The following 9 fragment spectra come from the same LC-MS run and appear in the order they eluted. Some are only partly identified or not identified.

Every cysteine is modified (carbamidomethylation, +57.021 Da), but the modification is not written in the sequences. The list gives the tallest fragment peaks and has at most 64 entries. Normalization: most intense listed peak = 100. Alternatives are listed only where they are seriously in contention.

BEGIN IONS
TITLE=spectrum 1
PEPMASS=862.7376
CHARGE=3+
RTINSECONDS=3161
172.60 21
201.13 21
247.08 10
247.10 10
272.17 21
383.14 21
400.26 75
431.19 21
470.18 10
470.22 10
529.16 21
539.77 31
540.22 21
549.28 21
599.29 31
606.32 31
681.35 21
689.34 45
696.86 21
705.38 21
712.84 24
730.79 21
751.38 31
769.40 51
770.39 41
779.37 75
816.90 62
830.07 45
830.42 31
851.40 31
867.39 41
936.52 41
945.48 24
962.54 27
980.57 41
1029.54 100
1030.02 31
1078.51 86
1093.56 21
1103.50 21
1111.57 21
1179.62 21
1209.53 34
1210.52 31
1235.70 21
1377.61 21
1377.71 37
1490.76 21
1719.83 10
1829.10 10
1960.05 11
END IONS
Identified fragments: b_2 = 201.13, y_9++ = 539.77, b_6-H3PO4 = 599.29, y_12++ = 689.34, b_8-H3PO4 = 769.40, y_6 = 779.37, y_15++ = 816.90, precursor-H3PO4+++ = 830.07, y_16-H2O++ = 851.40, y_18++ = 945.48, y_9-H3PO4 = 980.57, y_20++ = 1029.54, y_9 = 1078.51, b_12-H3PO4 = 1111.57, b_12 = 1209.53, y_16 = 1719.83, y_20-H3PO4 = 1960.05
First choice: SLT(ph)M(ox)PAAVSPGTPTTPTTPTT(ph)PRK
Posterior probability: 0.40
Close rivals: S(ph)LTM(ox)PAAVSPGTPTTPTTPTT(ph)PRK - 0.35
The fragments leave the site open.

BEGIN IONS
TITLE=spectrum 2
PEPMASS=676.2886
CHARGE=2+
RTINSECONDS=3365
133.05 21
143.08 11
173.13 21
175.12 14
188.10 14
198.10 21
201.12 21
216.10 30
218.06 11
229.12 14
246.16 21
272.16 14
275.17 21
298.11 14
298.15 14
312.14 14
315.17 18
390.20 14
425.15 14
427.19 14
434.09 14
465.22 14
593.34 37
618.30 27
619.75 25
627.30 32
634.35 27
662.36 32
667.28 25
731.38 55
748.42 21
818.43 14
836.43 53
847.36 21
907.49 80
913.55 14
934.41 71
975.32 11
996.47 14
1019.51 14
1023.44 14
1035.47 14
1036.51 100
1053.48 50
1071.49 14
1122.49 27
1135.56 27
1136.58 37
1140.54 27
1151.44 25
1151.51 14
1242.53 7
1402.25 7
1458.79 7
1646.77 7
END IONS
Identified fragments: a_2 = 173.13, y_1 = 175.12, y_2 = 246.16, int. SLA = 272.16, y_5 = 593.34, y_11++ = 619.75, precursor-H3PO4++ = 627.30, y_6-H3PO4 = 662.36, precursor-H2O++ = 667.28, y_8-H3PO4 = 836.43, y_7 = 847.36, y_8 = 934.41, b_9-H2O = 975.32, y_9-H3PO4 = 996.47, y_10-H3PO4 = 1053.48, y_10 = 1151.44
First choice: LSGCSSS(ph)FSLAR
Posterior probability: 0.90
Close rivals: LSGCSSSFS(ph)LAR - 0.05
The fragments leave the site open.

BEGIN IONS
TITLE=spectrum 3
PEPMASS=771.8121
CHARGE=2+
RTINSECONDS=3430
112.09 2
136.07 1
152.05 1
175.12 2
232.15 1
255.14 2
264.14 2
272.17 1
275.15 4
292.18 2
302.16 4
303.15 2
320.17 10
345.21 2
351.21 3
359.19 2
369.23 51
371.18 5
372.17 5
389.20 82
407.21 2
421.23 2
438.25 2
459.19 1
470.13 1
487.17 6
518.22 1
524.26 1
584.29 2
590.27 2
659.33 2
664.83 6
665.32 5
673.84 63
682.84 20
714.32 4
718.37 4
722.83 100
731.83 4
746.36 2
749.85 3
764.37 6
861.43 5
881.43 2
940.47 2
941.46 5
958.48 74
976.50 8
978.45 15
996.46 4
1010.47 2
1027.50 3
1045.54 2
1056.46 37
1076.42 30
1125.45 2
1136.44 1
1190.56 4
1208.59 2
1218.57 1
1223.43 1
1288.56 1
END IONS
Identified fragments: Imm-R-NH3 = 112.09, y_1 = 175.12, y_2-NH3 = 255.14, y_2 = 272.17, a_2 = 292.18, b_2-H2O = 302.16, b_2-NH3 = 303.15, b_2 = 320.17, y_3-H2O = 351.21, y_3 = 369.23, b_3-H3PO4 = 389.20, y_4-H3PO4 = 438.25, b_3 = 487.17, y_4-H2O = 518.22, precursor-H3PO4++ = 722.83, b_6-H3PO4 = 746.36, y_6-H3PO4 = 764.37, y_7-H3PO4 = 861.43, y_8-H3PO4 = 958.48, y_8 = 1056.46, b_8-H3PO4 = 1076.42, y_9 = 1223.43, y_10-H3PO4 = 1288.56
First choice: RYS(ph)PPYYS(ph)PPR
Posterior probability: 0.99

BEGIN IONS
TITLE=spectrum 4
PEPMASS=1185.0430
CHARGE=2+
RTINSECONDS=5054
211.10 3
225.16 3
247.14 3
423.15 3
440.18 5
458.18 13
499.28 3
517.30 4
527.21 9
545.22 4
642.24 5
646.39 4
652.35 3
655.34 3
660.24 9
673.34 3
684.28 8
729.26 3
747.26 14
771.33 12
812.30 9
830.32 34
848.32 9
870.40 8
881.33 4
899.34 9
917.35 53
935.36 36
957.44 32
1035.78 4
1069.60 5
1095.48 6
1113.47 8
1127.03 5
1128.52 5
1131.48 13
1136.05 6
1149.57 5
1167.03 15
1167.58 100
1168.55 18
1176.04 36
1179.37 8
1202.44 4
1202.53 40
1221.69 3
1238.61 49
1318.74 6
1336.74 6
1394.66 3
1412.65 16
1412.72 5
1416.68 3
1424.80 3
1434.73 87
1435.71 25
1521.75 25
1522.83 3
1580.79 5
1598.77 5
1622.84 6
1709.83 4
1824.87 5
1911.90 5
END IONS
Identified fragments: b_4-H2O = 440.18, b_4 = 458.18, y_5-H2O = 499.28, y_5 = 517.30, b_5-H2O = 527.21, b_5 = 545.22, b_6-H2O = 642.24, b_6 = 660.24, b_7-H2O = 729.26, b_7 = 747.26, y_7 = 771.33, b_8-H2O = 830.32, b_8 = 848.32, y_8 = 870.40, b_9-H2O = 917.35, b_9 = 935.36, y_9 = 957.44, y_11-H3PO4 = 1069.60, b_11-H2O = 1113.47, y_22++ = 1128.52, b_11 = 1131.48, precursor-H3PO4++ = 1136.05, y_11-H2O = 1149.57, y_11 = 1167.58, precursor-H2O++ = 1176.04, b_12 = 1202.53, y_12 = 1238.61, y_14-H3PO4 = 1336.74, b_14-H2O = 1394.66, b_14 = 1412.65, y_14 = 1434.73, y_15 = 1521.75, b_16 = 1598.77, y_17 = 1709.83, y_18 = 1824.87, y_19 = 1911.90
First choice: (ac)-ADQTSDSTSPVAPLSVSS(ph)PTATK
Posterior probability: 0.80
Close rivals: (ac)-ADQTSDSTSPVAPLSVS(ph)SPTATK - 0.15
The fragments leave the site open.

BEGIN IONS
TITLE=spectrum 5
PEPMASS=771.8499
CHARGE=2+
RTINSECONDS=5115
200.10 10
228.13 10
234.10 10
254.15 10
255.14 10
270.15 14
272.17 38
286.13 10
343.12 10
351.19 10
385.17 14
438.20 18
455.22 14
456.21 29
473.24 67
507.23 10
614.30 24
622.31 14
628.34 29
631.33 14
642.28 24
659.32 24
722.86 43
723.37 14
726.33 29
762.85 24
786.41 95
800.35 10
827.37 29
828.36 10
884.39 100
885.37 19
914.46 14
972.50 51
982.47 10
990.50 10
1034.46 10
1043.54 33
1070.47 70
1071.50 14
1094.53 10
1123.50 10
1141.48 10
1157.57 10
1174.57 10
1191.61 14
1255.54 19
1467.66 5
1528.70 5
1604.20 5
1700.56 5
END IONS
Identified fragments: y_2-NH3 = 255.14, b_3-H2O = 270.15, y_2 = 272.17, b_4-NH3 = 385.17, b_5-H2O = 455.22, b_5-NH3 = 456.21, b_5 = 473.24, y_6-H3PO4 = 628.34, b_6-NH3 = 642.28, b_6 = 659.32, precursor-H3PO4++ = 722.86, y_6 = 726.33, precursor-H2O++ = 762.85, y_8-H3PO4 = 786.41, b_8-NH3 = 800.35, y_7 = 827.37, y_8 = 884.39, y_9-H3PO4 = 972.50, y_10-H3PO4 = 1043.54, y_9 = 1070.47, y_10-H2O = 1123.50, y_11-H3PO4 = 1157.57, y_11 = 1255.54
First choice: SSLNAWGTSSLS(ph)PR
Posterior probability: 0.95

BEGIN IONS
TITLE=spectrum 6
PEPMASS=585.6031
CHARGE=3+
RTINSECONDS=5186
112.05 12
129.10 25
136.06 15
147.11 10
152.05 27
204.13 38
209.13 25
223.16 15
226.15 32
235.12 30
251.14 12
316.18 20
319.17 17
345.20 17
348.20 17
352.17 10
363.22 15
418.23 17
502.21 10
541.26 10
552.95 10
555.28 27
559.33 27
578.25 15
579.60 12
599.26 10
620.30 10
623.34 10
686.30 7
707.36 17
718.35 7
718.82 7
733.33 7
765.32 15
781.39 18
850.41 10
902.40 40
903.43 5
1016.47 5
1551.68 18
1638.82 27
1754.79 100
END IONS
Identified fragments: y_1-H2O = 129.10, y_1 = 147.11, y_2 = 204.13, b_2-NH3 = 209.13, b_2 = 226.15, y_3 = 319.17, b_3-H2O = 345.20, b_3 = 363.22, y_4 = 418.23, precursor-H3PO4+++ = 552.95, y_5 = 555.28, b_5-CH4SO = 559.33, precursor-H2O+++ = 579.60, b_11-H3PO4++ = 620.30, b_5 = 623.34, b_12++ = 718.82, y_13++ = 765.32, y_7 = 781.39, y_8-H3PO4 = 850.41, b_13 = 1551.68
First choice: KPHLM(ox)PSS(ph)PEHVDGK
Posterior probability: 0.85
Close rivals: KPHLM(ox)PS(ph)SPEHVDGK - 0.10
The fragments leave the site open.

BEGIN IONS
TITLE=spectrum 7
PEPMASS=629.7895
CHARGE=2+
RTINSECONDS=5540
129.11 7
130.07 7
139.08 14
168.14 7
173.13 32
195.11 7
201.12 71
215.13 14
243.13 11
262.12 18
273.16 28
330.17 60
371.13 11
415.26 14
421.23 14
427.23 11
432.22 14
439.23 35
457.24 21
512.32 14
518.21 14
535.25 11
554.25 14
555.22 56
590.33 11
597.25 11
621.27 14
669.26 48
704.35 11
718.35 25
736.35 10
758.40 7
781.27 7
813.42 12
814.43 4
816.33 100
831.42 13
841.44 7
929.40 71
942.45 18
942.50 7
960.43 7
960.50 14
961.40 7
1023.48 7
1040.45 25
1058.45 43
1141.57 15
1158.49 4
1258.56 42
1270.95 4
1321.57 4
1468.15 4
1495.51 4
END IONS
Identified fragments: a_2 = 173.13, b_2 = 201.12, int. FN = 262.12, y_3-H3PO4 = 273.16, b_3 = 330.17, y_3 = 371.13, y_5-H3PO4 = 457.24, y_5 = 555.22, precursor-NH3++ = 621.27, y_6 = 669.26, b_6 = 704.35, y_7-H3PO4 = 718.35, y_7 = 816.33, y_8-H3PO4 = 831.42, y_8 = 929.40, y_9-H2O = 1040.45, y_9 = 1058.45, precursor = 1258.56
First choice: SLEIFNPSS(ph)GK
Posterior probability: 0.98

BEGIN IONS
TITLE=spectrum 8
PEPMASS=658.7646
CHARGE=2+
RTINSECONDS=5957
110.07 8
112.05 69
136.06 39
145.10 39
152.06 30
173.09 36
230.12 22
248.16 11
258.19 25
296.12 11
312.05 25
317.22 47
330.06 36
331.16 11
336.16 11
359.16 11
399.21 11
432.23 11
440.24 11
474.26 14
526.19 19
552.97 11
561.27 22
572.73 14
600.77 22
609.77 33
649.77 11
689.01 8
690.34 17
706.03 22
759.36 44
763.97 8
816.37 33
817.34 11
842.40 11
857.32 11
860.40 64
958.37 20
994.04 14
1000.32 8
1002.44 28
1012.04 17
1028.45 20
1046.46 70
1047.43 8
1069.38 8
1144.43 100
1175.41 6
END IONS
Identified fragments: a_2 = 145.10, b_2 = 173.09, b_3 = 230.12, y_3 = 317.22, a_4 = 331.16, b_4 = 359.16, y_10++ = 572.73, precursor-H3PO4++ = 609.77, precursor-H2O++ = 649.77, y_6 = 690.34, y_7-H3PO4 = 759.36, y_7 = 857.32, y_8-H3PO4 = 860.40, y_8 = 958.37, b_9 = 1000.32, y_10-H3PO4 = 1046.46, y_10 = 1144.43
First choice: TAGETS(ph)EEDGLK
Posterior probability: 0.98

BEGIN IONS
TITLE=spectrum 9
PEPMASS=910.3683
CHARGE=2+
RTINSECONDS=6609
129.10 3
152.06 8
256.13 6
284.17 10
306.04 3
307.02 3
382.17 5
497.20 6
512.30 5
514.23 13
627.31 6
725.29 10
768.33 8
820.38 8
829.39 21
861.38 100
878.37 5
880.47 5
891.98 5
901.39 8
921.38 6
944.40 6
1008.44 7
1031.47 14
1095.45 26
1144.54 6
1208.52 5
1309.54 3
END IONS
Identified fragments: b_3-H3PO4 = 256.13, y_2 = 284.17, b_6-H3PO4 = 514.23, b_7-H3PO4 = 627.31, b_7 = 725.29, y_14-H3PO4++ = 768.33, precursor-H3PO4++ = 861.38, precursor-CH4SO++ = 878.37, y_7 = 921.38, y_9 = 1095.45, y_10-CH4SO = 1144.54, y_10 = 1208.52, b_13-H3PO4 = 1309.54
First choice: SVS(ph)SGNLSSM(ox)DM(ox)VEHK
Posterior probability: 0.60
Close rivals: SVSS(ph)GNLSSM(ox)DM(ox)VEHK - 0.25; S(ph)VSSGNLSSM(ox)DM(ox)VEHK - 0.05
The fragments leave the site open.

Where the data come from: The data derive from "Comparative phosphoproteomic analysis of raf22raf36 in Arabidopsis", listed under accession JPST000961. The sample under study is from Arabidopsis thaliana. Digestion: trypsin. Instrument | TripleTOF 5600.